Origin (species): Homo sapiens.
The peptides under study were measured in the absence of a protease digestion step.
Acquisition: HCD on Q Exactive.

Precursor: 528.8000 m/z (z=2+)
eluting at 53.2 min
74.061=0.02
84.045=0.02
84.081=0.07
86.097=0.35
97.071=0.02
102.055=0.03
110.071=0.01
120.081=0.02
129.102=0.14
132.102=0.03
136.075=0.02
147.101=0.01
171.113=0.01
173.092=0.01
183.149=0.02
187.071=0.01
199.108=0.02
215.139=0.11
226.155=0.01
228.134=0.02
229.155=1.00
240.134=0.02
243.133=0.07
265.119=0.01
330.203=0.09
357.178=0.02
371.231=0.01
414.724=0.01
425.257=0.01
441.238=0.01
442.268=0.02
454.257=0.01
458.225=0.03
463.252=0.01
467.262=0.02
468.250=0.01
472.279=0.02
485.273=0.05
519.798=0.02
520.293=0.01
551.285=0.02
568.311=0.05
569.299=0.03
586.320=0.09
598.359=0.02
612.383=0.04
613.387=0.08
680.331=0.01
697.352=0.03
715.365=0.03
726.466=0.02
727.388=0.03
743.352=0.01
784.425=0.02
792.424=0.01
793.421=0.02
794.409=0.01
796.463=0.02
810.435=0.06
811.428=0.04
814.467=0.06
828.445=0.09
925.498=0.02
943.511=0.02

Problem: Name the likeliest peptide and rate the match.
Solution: IEKNLETPL (high, 99%)

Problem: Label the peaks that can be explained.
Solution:
74.061 → immonium T
84.045 → immonium E-18
84.081 → immonium K-17
86.097 → immonium L/I
102.055 → immonium E
132.102 → y1
171.113 → internal TP-28
199.108 → internal TP
215.139 → a2
228.134 → internal NL
229.155 → y2
243.133 → b2
330.203 → y3
357.178 → internal NLE
371.231 → b3
414.724 → b7^2+
441.238 → y4-18
458.225 → internal NLET
463.252 → b8^2+
467.262 → b4-18
468.250 → b4-17
485.273 → b4
519.798 → parent-18^2+
520.293 → parent-17^2+
598.359 → b5
727.388 → b6
796.463 → y7-18
810.435 → b7-18
811.428 → b7-17
814.467 → y7
828.445 → b7
925.498 → b8
943.511 → y8

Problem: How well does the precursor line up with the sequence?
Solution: Expected m/z 528.8004; deviation -0.8 ppm.

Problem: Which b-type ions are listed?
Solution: b2, b3, b4, b5, b6, b7 and b8.

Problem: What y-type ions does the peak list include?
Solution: y1, y2, y3, y7 and y8.